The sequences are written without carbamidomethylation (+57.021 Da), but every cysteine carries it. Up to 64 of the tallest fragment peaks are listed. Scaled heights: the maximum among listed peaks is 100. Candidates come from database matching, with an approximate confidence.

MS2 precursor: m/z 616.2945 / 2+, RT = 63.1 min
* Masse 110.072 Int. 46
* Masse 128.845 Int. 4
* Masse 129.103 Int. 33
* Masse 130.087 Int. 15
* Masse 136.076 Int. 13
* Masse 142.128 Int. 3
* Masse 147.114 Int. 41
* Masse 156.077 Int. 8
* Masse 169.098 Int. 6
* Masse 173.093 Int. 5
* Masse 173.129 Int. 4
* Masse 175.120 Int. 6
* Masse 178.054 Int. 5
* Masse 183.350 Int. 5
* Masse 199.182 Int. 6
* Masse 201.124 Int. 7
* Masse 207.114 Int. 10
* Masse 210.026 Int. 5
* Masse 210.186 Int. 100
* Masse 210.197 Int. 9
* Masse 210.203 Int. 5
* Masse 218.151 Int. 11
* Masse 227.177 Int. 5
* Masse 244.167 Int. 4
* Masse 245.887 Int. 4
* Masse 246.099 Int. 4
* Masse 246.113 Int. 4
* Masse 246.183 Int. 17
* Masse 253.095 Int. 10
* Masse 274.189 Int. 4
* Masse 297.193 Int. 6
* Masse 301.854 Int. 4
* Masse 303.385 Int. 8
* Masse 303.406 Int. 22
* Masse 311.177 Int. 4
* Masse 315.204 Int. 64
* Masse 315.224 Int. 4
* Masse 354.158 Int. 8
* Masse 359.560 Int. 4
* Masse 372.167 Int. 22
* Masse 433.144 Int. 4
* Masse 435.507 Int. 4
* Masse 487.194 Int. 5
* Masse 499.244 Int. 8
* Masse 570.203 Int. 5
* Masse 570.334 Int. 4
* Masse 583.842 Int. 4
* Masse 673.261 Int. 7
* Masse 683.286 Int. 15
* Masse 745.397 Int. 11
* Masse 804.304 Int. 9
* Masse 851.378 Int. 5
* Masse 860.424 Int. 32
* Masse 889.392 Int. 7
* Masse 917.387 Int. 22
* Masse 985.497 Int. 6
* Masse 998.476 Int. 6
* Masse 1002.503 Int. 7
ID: AYHN(deam)GEMLPAK [99%]
PTMs: deamidation on N4
Elemental formula: C54H82N14O17S
Matched intensity: 56%
Backbone bonds with an ion: 8 of 10
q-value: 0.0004
Source protein: RE03883p (Dmel\CG13321, Q7JZZ3)
Taxon: Drosophila melanogaster
Residues the ladder does not order: A1-Y2, G5-E6
Annotated peaks:
* 110.072 = H immonium
* 129.103 = y1-H2O
* 130.087 = y1-NH3
* 136.076 = Y immonium
* 147.114 = y1
* 169.098 = internal PA
* 201.124 = y2-NH3
* 207.114 = a2
* 218.151 = y2
* 253.095 = internal HN(deam)
* 297.193 = y3-H2O
* 315.204 = y3
* 354.158 = b3-H2O
* 372.167 = b3
* 433.144 = internal N(deam)GEM
* 487.194 = b4
* 499.244 = y9^2+
* 673.261 = b6
* 745.397 = y7
* 804.304 = b7
* 860.424 = y8
* 889.392 = a8
* 917.387 = b8

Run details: This one is from Drosophila melanogaster. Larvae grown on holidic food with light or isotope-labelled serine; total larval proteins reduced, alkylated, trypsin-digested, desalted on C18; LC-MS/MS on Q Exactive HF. Cleavage enzyme: trypsin. Fragmentation used: HCD.